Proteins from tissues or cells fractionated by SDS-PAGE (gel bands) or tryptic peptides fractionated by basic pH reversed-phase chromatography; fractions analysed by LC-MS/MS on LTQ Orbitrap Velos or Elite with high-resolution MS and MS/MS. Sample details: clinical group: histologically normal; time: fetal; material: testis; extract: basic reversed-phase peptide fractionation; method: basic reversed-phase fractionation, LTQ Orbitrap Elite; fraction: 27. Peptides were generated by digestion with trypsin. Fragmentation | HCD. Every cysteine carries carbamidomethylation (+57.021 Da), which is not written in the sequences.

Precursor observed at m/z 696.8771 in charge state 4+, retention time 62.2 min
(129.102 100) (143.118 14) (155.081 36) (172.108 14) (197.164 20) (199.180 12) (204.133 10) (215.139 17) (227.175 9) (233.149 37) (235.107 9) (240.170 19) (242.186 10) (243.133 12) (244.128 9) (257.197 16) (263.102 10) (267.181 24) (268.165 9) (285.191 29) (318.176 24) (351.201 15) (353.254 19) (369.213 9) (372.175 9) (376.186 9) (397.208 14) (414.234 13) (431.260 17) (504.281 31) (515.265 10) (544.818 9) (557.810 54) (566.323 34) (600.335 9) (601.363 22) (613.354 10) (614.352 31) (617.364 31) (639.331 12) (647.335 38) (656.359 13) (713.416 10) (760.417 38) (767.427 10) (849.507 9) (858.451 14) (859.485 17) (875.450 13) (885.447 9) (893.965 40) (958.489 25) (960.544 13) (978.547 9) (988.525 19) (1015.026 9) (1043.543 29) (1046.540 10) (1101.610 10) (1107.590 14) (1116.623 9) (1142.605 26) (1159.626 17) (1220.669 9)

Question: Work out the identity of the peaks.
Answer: 204.133: y2+; 318.176: y3+; 431.260: y4+; 647.335: y6+; 760.417: y7+; 859.485: y8+; 858.451: y15++; 893.965: y16++; 958.489: y17++; 639.331: y17+++; 1015.026: y18++; 1043.543: y19++; 172.108: b1+; 285.191: b2+; 600.335: b5+; 129.102: y1-H2O+; 414.234: y4-NH3+; 885.447: y16-NH3++; 267.181: b2-H2O+; 268.165: b2-NH3+; 257.197: a2+; 244.128: int(SVG)

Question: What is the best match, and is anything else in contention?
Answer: [Carbamyl]-KILDSVGIEADDDRLNKVISELNGK
ID confidence: 99%

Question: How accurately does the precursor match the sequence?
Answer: Taking 696.8739 as the calculated m/z, the error equals +4.6 ppm.

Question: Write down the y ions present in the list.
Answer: y2, y3, y4, y6, y7, y8, y15, y16, y17, y18 and y19.

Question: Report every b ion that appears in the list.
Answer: b1, b2 and b5.